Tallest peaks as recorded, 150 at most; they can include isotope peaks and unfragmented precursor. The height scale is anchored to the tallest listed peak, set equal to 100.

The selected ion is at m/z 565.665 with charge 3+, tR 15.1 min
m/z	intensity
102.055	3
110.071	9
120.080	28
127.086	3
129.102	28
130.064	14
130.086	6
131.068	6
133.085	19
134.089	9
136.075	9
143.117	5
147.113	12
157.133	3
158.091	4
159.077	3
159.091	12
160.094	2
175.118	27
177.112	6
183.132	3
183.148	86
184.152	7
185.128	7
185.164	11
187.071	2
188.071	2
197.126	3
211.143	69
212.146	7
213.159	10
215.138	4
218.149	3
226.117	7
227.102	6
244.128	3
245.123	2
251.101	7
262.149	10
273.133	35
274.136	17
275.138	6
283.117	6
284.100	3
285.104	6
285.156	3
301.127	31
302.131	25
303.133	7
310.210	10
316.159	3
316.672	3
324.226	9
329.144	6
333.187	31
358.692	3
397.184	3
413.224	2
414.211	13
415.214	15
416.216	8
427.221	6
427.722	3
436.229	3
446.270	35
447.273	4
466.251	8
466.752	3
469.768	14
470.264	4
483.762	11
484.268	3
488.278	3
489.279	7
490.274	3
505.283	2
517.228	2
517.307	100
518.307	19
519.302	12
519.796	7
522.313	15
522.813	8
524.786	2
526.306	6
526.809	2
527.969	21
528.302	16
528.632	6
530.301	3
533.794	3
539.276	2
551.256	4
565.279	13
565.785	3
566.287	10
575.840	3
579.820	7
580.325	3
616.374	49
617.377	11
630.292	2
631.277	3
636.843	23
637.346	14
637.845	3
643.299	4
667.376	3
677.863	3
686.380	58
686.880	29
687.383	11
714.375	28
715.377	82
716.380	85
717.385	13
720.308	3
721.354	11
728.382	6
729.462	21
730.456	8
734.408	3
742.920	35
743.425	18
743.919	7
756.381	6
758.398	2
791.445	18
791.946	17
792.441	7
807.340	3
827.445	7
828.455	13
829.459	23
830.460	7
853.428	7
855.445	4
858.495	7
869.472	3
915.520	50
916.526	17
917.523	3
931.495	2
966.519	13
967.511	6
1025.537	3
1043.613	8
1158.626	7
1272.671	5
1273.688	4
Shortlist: {"LPIVNDKGELVALASR": "confident, 99%"}
Elemental formula: C75H131N21O23
Calculated monoisotopic mass: 1693.9727 Da
Share of listed intensity explained: 54%
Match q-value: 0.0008
Fragment annotation:
immonium E: 102.055
internal AL-CO: 157.133
y1-NH3: 158.091
internal AS: 159.077
y1: 175.118
a2: 183.148
a2 isotope: 184.152
internal AL: 185.128
internal IV-CO: 185.164
internal GE: 187.071
b2: 211.143
b2 isotope: 212.146
internal IV: 213.159
internal DK: 244.128
y2-NH3: 245.123
y2: 262.149
internal PIV: 310.210
y3-NH3: 316.159
b3: 324.226
internal VND: 329.144
y3: 333.187
y4: 446.270
y4 isotope: 447.273
b9^2: 483.762
b9^2 isotope: 484.268
y5: 517.307
y5 isotope: 518.307
y10^2: 522.313
y10^2 isotope: 522.813
y15^3: 527.969
y15^3 isotope: 528.302
y15^3 2nd isotope: 528.632
internal PIVND: 539.276
y11^2: 579.820
y11^2 isotope: 580.325
y6: 616.374
y6 isotope: 617.377
y12^2: 636.843
y12^2 isotope: 637.346
y12^2 2nd isotope: 637.845
internal PIVNDK: 667.376
y13-NH3^2: 677.863
y13^2: 686.380
y13^2 isotope: 686.880
y13^2 2nd isotope: 687.383
y7: 729.462
y14-NH3^2: 734.408
y14^2: 742.920
y14^2 isotope: 743.425
y15^2: 791.445
y15^2 isotope: 791.946
y15^2 2nd isotope: 792.441
y8: 858.495
y9: 915.520
y9 isotope: 916.526
y9 2nd isotope: 917.523
b9: 966.519
y10: 1043.613
y11: 1158.626
y12: 1272.671

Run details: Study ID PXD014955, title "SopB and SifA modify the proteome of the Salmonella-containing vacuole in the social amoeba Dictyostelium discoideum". Species in the dataset: Dictyostelium discoideum and Salmonella enterica subsp. enterica serovar Typhimurium str. 14028S. The sample: fraction: gel slice 5. Digestion enzyme: trypsin. How were the spectra acquired? On Q Exactive, using HCD.